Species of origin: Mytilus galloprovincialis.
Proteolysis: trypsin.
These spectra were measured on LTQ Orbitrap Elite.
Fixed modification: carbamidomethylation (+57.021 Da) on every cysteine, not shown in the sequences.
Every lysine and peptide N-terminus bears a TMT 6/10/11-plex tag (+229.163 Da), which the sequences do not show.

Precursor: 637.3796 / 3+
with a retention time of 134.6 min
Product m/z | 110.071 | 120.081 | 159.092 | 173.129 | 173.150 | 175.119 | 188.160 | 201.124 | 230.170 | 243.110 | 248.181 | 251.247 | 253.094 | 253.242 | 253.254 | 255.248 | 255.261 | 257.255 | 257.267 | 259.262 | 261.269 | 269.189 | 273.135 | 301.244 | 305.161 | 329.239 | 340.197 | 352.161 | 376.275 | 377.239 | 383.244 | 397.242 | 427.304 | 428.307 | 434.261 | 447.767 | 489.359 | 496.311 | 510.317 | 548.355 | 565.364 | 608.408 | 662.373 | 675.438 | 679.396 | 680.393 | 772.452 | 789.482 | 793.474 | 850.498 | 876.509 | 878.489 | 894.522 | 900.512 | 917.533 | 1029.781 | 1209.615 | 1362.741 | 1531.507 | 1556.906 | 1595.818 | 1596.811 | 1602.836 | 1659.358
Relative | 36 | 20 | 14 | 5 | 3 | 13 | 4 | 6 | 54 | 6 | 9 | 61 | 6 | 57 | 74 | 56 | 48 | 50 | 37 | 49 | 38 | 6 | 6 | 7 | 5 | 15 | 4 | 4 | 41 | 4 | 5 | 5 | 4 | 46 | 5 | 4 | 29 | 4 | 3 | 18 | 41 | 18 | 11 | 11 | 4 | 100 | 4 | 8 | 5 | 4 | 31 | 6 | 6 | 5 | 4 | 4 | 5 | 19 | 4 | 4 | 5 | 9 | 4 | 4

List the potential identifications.
VVHDLTVQNWLK
Confidence: 0.99
Not ruled out: n/a

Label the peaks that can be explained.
[(376.275, "y1 +K"), (489.359, "y2 +L"), (675.438, "y3 +W"), (789.482, "y4 +N"), (917.533, "y5 +Q"), (329.239, "b1 +V"), (428.307, "b2 +V"), (565.364, "b3 +H"), (680.393, "b4 +D"), (793.474, "b5 +L"), (397.242, "b5(2+)"), (894.522, "b6 +T"), (447.767, "b6(2+)"), (772.452, "y4-17"), (900.512, "y5-17"), (876.509, "b6-18"), (301.244, "a1"), (352.161, "internal-VHD"), (110.071, "imm H"), (159.092, "imm W"), (230.170, "cleaved tag")]

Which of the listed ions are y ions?
y1, y2, y3, y4 and y5.

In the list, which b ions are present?
b1, b2, b3, b4, b5 and b6.

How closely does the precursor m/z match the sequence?
m/z (calc) = 637.3803; error = -1.1 ppm.

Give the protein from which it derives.
Methyltransferase FkbM domain-containing protein (MGAL_10B073077, A0A8B6GHS9), residues 78 to 89.